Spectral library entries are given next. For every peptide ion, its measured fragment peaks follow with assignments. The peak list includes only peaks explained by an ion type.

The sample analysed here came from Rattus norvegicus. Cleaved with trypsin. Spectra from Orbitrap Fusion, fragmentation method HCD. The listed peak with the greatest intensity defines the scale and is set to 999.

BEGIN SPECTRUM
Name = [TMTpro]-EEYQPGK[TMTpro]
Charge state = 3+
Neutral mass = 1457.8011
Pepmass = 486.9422
|mz|relative abundance|annotation|
|-----|-----|-----|
|136.076|999|imm Y|
|155.082|13|PG internal|
|226.164|15|y1++|
|294.688|15|y3-NH3++|
|303.201|74|y3++|
|305.215|159|cleaved tag|
|406.263|95|a1|
|434.258|396|b1|
|451.321|191|y1|
|508.343|371|y2|
|535.306|185|a2|
|545.290|14|b2-H2O|
|563.301|736|b2|
|605.396|280|y3|
|698.370|97|a3|
|716.426|30|y4-NH3|
|726.365|102|b3|
END SPECTRUM
Posterior probability: 90%

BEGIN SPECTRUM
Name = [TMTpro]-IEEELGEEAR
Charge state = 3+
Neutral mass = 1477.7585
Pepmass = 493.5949
|mz|relative abundance|annotation|
|-----|-----|-----|
|143.118|12|LG-CO internal|
|157.109|13|y1-H2O|
|158.093|179|y1-NH3|
|159.077|95|GE-CO internal|
|171.113|24|LG internal|
|173.093|18|EA-CO internal|
|175.119|372|y1|
|187.072|263|GE internal|
|201.087|18|EA internal|
|229.130|123|y2-NH3|
|231.098|45|EE-CO internal|
|241.082|183|EE-H2O internal|
|246.156|530|y2|
|259.093|99|EE internal|
|305.215|181|cleaved tag|
|316.115|81|GEE internal|
|357.188|42|y3-H2O|
|358.172|24|y3-NH3|
|375.199|235|y3|
|387.152|20|GEEA internal|
|390.304|257|a1|
|418.299|664|b1|
|486.232|20|y4-H2O|
|487.214|13|y4-NH3|
|504.242|115|y4|
|519.347|55|a2|
|543.253|43|y5-H2O|
|544.236|23|y5-NH3|
|547.342|550|b2|
|561.264|999|y5|
|648.391|105|a3|
|658.374|14|b3-H2O|
|674.348|280|y6|
|676.385|457|b3|
|777.432|134|a4|
|785.378|44|y7-H2O|
|787.415|39|b4-H2O|
|803.388|41|y7|
|805.427|333|b4|
END SPECTRUM
Posterior probability: 99%

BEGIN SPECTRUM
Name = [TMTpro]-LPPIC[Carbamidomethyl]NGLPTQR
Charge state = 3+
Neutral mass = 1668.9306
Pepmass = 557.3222
|mz|relative abundance|annotation|
|-----|-----|-----|
|158.093|24|y1-NH3|
|171.113|16|GL internal|
|172.072|36|NG internal|
|175.119|101|y1|
|181.098|12|PT-H2O internal|
|199.108|16|PT internal|
|230.114|42|TQ internal|
|251.143|24|y4++|
|275.081|45|C[Carbamidomethyl]N internal|
|286.151|41|y2-NH3|
|303.178|17|y2|
|305.215|78|cleaved tag|
|308.197|14|PPI internal|
|309.156|23|PTQ-H2O internal|
|327.167|13|PTQ internal|
|332.103|61|C[Carbamidomethyl]NG internal|
|387.200|17|y3-NH3|
|390.304|121|a1|
|404.226|29|y3|
|418.299|999|b1|
|468.228|14|PPIC[Carbamidomethyl] internal|
|483.269|25|y4-H2O|
|484.253|92|y4-NH3|
|501.279|276|y4|
|515.352|35|b2|
|614.363|28|y5|
|639.293|21|PPIC[Carbamidomethyl]NG internal|
|671.385|66|y6|
|697.494|27|a4|
|725.490|57|b4|
|768.400|17|y7-NH3|
|785.428|68|y7|
|928.430|27|y8-NH3|
|945.458|78|y8|
END SPECTRUM
Posterior probability: 90%

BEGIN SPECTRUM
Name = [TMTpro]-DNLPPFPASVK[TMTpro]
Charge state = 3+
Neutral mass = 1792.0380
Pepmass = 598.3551
|mz|relative abundance|annotation|
|-----|-----|-----|
|120.081|134|imm F|
|141.103|222|PA-CO internal|
|169.098|178|PA internal|
|195.113|73|PP internal|
|217.134|119|PF-CO internal|
|238.120|62|PAS-H2O internal|
|245.129|62|PF internal|
|256.130|82|PAS internal|
|305.215|18|cleaved tag|
|342.182|74|PPF internal|
|403.259|26|y5++|
|420.242|213|b1|
|451.321|374|y1|
|506.290|65|a2|
|534.286|740|b2|
|550.390|141|y2|
|619.375|323|a3|
|637.422|262|y3|
|647.370|999|b3|
|708.460|132|y4|
|805.512|168|y5|
END SPECTRUM
Posterior probability: 99%

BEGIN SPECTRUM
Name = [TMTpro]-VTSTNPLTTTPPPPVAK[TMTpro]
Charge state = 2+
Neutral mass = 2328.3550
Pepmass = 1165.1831
|mz|relative abundance|annotation|
|-----|-----|-----|
|167.118|21|PP-CO internal|
|195.113|51|PP internal|
|211.144|27|PL internal|
|294.181|83|PPV internal|
|305.215|172|cleaved tag|
|312.192|44|PLT internal|
|365.218|52|PPVA internal|
|376.288|215|a1|
|391.235|42|PPPV internal|
|404.283|469|b1|
|451.320|290|y1|
|462.271|63|PPPVA internal|
|488.286|66|PPPPV internal|
|505.329|115|b2|
|522.357|273|y2|
|559.323|59|PPPPVA internal|
|574.352|36|b3-H2O|
|592.362|119|b3|
|621.426|44|y3|
|665.414|98|a4|
|675.399|79|b4-H2O|
|693.410|179|b4|
|718.478|264|y4|
|779.459|132|a5|
|789.441|84|b5-H2O|
|807.453|688|b5|
|815.530|999|y5|
|886.495|26|b6-H2O|
|904.505|93|b6|
|912.583|616|y6|
|989.595|70|a7|
|1000.565|31|b7-NH3|
|1009.635|861|y7|
|1017.588|160|b7|
|1100.626|59|b8-H2O|
|1110.680|31|y8|
|1118.639|82|b8|
|1201.671|88|b9-H2O|
|1302.720|46|b10-H2O|
END SPECTRUM
Posterior probability: 99%

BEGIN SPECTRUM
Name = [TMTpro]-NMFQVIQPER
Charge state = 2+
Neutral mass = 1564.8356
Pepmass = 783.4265
|mz|relative abundance|annotation|
|-----|-----|-----|
|120.081|299|imm F|
|158.092|84|y1-NH3|
|175.119|999|y1|
|287.135|131|y2-NH3|
|305.215|451|cleaved tag|
|375.203|105|FQV internal|
|384.188|478|y3-NH3|
|391.263|137|a1|
|401.215|642|y3|
|407.175|172|MFQ internal|
|419.258|579|b1|
|506.243|114|MFQV internal|
|511.264|90|y4-H2O|
|512.247|161|y4-NH3|
|522.303|116|a2|
|529.274|169|y4|
|550.298|476|b2|
|642.357|186|y5|
|697.366|308|b3|
|741.426|152|y6|
|797.428|122|a4|
|825.425|788|b4|
|869.484|189|y7|
|896.499|127|a5|
|924.492|431|b5|
|1016.552|245|y8|
|1037.578|117|b6|
|1147.592|196|y9|
END SPECTRUM
Posterior probability: 99%